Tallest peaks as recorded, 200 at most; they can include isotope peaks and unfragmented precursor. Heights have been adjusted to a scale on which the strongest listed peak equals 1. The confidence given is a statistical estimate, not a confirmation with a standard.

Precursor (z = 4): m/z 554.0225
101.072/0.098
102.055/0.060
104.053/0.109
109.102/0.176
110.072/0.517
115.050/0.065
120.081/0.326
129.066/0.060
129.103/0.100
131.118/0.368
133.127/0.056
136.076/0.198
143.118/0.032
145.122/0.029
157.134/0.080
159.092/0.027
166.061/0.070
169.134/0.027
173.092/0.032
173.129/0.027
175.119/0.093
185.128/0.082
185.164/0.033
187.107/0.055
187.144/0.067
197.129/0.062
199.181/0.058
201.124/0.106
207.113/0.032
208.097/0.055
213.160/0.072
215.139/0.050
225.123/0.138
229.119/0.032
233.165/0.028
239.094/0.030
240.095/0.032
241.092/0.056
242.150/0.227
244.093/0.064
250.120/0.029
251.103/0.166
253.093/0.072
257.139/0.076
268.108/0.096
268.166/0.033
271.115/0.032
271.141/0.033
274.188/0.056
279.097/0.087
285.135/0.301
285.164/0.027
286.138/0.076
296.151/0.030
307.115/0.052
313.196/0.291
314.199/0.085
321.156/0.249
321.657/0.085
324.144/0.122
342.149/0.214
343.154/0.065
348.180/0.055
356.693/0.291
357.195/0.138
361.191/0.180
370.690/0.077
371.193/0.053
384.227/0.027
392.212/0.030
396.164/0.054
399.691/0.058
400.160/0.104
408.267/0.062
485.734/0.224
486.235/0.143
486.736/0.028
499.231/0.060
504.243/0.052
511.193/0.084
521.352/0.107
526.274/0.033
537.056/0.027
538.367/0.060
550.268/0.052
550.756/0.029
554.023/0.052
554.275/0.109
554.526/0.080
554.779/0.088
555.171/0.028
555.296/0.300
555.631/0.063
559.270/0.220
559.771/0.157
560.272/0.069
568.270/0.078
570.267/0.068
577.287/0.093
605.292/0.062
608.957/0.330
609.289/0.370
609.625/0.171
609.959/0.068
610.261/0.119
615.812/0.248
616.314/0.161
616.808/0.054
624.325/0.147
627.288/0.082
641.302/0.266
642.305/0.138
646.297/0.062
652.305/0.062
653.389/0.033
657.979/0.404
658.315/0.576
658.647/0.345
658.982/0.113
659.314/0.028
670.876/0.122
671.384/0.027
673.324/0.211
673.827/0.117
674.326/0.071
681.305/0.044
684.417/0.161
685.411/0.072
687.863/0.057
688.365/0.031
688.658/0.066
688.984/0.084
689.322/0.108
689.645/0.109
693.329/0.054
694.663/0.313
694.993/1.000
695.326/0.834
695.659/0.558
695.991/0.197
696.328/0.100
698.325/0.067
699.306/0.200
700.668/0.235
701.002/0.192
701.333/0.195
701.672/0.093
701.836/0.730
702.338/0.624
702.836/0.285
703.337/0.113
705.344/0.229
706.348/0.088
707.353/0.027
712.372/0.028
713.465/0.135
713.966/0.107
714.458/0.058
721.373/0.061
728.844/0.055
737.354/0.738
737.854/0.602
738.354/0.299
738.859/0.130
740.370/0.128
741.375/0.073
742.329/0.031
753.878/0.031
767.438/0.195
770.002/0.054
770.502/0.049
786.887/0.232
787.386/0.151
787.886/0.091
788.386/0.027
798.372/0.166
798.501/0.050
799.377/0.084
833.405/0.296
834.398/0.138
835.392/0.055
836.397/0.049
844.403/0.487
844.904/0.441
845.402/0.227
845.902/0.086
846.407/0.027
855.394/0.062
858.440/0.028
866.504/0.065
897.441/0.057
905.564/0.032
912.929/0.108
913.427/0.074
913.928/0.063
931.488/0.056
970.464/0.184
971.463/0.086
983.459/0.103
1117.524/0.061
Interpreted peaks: y4 577.287, y5 +Q 705.344, y6 +Q 833.405, y7 +H 970.464, y7(2+) 485.734, y8 +F 1117.524, y8(2+) 559.270, y9(2+) +I 615.812, y10(2+) +D 673.324, y11(2+) +G 701.836, y12(2+) +A 737.354, y13(2+) +V 786.887, y14(2+) +D 844.403, y15(2+) +H 912.929, y15(3+) 608.957, y16(3+) +F 657.979, y17(3+) +Q 700.668, b2 +LQ 242.150, b4 +FH 526.274, b5 +D 641.302, b5(2+) 321.156, b6 +V 740.370, b6(2+) 370.690, b9 +AGD 983.459, y1-H2O 115.050, y8-NH3(2+) 550.756, y11-NH3(2+) 693.329, y12-NH3(2+) 728.844, b2-NH3 225.123, precursor(4+) 554.023, internal-AG 129.066, internal-DI-CO 201.124, internal-DI 229.119, internal-AGD 244.093, internal-HD 253.093, internal-FH-CO 257.139, internal-FH 285.135, internal-DVA 286.138, internal-FHD 400.160, internal-FHDV 499.231, immonium Q 101.072, immonium H 110.072, immonium F 120.081, b5(2+) iso1 321.657, b6(2+) iso1 371.193, y7(2+) iso1 486.235, y7(2+) iso2 486.736, precursor(4+) iso1 554.275, precursor(4+) iso2 554.526, precursor(4+) iso3 554.779, y8(2+) iso1 559.771, y8(2+) iso2 560.272, y15(3+) iso1 609.289, y15(3+) iso2 609.625, y15(3+) iso3 609.959, y9(2+) iso1 616.314, b5 iso1 642.305, y16(3+) iso1 658.315, y16(3+) iso2 658.647, y16(3+) iso3 658.982, y10(2+) iso1 673.827, y10(2+) iso2 674.326, y17(3+) iso1 701.002, y17(3+) iso2 701.333, y17(3+) iso3 701.672, y11(2+) iso1 702.338, y11(2+) iso2 702.836, y11(2+) iso3 703.337, y5 iso1 706.348, y5 iso2 707.353, y12(2+) iso1 737.854, y12(2+) iso2 738.354, y12(2+) iso3 738.859, b6 iso1 741.375, y13(2+) iso1 787.386, y13(2+) iso2 787.886, y13(2+) iso3 788.386, y14(2+) iso1 844.904, y14(2+) iso2 845.402, y14(2+) iso3 845.902, y15(2+) iso1 913.427, y15(2+) iso2 913.928, y7 iso1 971.463
Candidate: LQFHDVAGDIFHQQC[Carbamidomethyl]KRN, very strong, 99%
Formula: C96H145N31O28S | Matched intensity: 56% | Cleavages seen: 14 of 17 | From protein: Glucose-6-phosphate 1-dehydrogenase (G6PD, P11413) | Organism: Homo sapiens | Observed mass: 2212.061 Da

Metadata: Material from Homo sapiens was analysed. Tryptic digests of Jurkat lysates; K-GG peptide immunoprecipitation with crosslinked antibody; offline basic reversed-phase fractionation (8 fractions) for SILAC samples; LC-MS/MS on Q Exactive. These are HCD spectra.